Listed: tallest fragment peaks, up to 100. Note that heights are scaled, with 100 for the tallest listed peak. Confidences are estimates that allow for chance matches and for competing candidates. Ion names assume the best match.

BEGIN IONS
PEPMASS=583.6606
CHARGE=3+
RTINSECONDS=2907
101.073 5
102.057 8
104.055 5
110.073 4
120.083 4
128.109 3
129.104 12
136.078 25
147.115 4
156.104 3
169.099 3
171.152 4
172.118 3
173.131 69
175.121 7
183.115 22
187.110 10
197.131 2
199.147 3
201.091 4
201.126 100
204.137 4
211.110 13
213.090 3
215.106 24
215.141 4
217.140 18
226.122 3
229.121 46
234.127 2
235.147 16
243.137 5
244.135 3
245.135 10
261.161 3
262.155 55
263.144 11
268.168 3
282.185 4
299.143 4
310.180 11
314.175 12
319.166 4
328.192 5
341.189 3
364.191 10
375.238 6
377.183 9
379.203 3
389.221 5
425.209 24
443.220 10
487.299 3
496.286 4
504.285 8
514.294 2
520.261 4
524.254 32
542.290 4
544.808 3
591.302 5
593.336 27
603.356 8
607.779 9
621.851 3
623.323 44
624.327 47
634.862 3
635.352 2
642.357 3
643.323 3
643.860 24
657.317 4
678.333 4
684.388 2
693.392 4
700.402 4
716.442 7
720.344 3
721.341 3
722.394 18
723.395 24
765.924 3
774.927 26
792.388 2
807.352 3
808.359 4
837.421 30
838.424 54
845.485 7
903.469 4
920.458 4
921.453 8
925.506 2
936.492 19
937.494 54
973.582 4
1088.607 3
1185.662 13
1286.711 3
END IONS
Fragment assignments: 102.057: imm. E; 136.078: imm. Y; 173.131: a2; 175.121: y1; 183.115: b2-H2O; 201.126: b2; 244.135: y4-NH3++; 341.189: internal PDK; 364.191: b3; 375.238: y3; 487.299: y8++; 504.285: y4; 544.808: y9++; 593.336: y10++; 603.356: y5; 635.352: y11-NH3++; 643.860: y11++; 684.388: y12-H2O++; 693.392: y12++; 716.442: y6; 765.924: y13-H2O++; 774.927: y13++; 845.485: y7; 973.582: y8; 1088.607: y9; 1185.662: y10; 1286.711: y11
Best hit: TVYVTPDKELVESLR 98%
Formula: C78H129N19O26
Theoretical neutral mass: 1747.9356 Da
Backbone bonds with an ion: 12 of 14
Protein: Rqc2 homolog RqcH (rqcH, A0A2R8A0A1)
Likely also present: EVVDVVFDSR (2+), giving 229.121: b2; 262.155: y2; 328.192: b3; 377.183: y3; 443.220: b4; 524.254: y4; 542.290: b5; 623.323: y5; 722.394: y6; 837.421: y7; 936.492: y8

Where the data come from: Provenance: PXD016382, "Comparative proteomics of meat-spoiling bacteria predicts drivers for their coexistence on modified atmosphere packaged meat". Experimental condition: material: bacterial cells; medium: meat simulation medium; time: exponential growth phase. Protease: trypsin. Instrument and fragmentation method: Q Exactive HF-X, HCD.